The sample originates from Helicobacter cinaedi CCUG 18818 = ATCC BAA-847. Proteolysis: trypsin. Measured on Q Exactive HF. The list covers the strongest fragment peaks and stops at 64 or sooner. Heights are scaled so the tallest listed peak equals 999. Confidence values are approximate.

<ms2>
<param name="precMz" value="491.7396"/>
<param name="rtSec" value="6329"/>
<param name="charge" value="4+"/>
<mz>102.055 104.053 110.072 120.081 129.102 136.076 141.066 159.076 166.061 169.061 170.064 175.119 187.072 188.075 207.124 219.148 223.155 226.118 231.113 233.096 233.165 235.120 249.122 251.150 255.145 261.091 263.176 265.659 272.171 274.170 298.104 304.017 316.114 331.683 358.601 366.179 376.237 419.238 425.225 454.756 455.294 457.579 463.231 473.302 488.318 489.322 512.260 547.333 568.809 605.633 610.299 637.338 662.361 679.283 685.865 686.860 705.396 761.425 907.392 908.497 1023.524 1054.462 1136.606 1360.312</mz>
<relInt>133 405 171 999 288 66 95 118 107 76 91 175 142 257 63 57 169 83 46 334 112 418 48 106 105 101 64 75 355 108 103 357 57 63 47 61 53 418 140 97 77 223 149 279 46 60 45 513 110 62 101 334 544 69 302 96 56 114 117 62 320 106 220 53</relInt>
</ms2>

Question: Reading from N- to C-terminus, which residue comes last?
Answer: It is arginine (R).

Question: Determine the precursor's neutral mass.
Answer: 1962.929 Da; that is (m/z − 1.00728) times 4.

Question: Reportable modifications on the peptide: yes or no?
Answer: None.

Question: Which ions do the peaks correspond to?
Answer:
175.119 y1
272.171 y2
419.238 y3
547.333 y4
274.170 y4^2+
662.361 y5
331.683 y5^2+
761.425 y6
908.497 y7
454.756 y7^2+
1023.524 y8
512.260 y8^2+
1136.606 y9
568.809 y9^2+
637.338 y10^2+
425.225 y10^3+
685.865 y11^2+
457.579 y11^3+
261.091 b2
255.145 y2-17
265.659 y4-17^2+
233.096 a2
159.076 internal EG-28
169.061 internal EG-18
187.072 internal EG
207.124 internal PH-28
223.155 internal HI-28
235.120 internal PH
251.150 internal HI
298.104 internal EGE-18
316.114 internal EGE
366.179 internal HID
463.231 internal PHID
610.299 internal PHIDF
102.055 immonium E
104.053 immonium M
110.072 immonium H
120.081 immonium F

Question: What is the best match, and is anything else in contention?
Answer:
1. MEGEFPHIDFVDKFPR: 0.99

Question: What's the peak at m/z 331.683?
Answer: m/z 331.683, ion y5^2+, the last 5 residues (DKFPR), charge 2+.